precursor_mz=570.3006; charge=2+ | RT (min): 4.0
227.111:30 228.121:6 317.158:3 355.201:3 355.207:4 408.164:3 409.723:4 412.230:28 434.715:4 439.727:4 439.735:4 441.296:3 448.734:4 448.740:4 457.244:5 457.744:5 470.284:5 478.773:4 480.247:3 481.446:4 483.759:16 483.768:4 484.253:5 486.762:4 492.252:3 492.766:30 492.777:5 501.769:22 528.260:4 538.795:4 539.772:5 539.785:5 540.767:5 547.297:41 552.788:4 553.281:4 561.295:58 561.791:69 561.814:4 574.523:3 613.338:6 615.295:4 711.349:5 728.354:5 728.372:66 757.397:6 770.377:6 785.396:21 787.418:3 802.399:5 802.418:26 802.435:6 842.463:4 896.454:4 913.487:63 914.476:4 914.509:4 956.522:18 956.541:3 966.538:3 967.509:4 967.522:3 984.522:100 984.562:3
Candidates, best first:
1. RVNVGSDGKAH, probability 99%
Molecular formula: C46H78N18O16; Calculated mass: 1138.5843 Da; Precursor error: +2.0 ppm; Explained intensity: 70%; Cleavages seen: 7 of 10; Order not shown by the fragments: V2-N3, V4-S6
Assigned peaks:
227.111 30 y_2+
228.121 6 none
317.158 3 none
355.201 3 none
355.207 4 y_3+
408.164 3 none
409.723 4 none
412.230 28 y_4+
434.715 4 none
439.727 4 none
439.735 4 none
441.296 3 none
448.734 4 b_9-NH3++
448.740 4 none
457.244 5 b_9++
457.744 5 b_9++ iso1
470.284 5 none
478.773 4 none
480.247 3 none
481.446 4 none
483.759 16 b_10-H2O++
483.768 4 none
484.253 5 b_10-NH3++
486.762 4 none
492.252 3 y_10++
492.766 30 b_10++
492.777 5 none
501.769 22 none
528.260 4 none
538.795 4 none
539.772 5 none
539.785 5 none
540.767 5 none
547.297 41 none
552.788 4 none
553.281 4 none
561.295 58 p-H2O++
561.791 69 p-NH3++
561.814 4 none
574.523 3 none
613.338 6 b_6+
615.295 4 none
711.349 5 b_7-NH3+
728.354 5 none
728.372 66 b_7+
757.397 6 a_8+
770.377 6 y_8+
785.396 21 b_8+
787.418 3 none
802.399 5 none
802.418 26 none
802.435 6 none
842.463 4 none
896.454 4 b_9-NH3+
913.487 63 b_9+
914.476 4 none
914.509 4 none
956.522 18 a_10+
956.541 3 none
966.538 3 none
967.509 4 b_10-NH3+
967.522 3 none
984.522 100 b_10+
984.562 3 none

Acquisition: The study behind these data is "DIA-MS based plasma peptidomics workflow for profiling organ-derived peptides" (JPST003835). In terms of species, the sample is from Mus musculus. Sample conditions: material: pancreas; extract: endogenous peptide extract. A protease was not used on the sample before the peptides were measured. Mass spectrometer: timsTOF HT.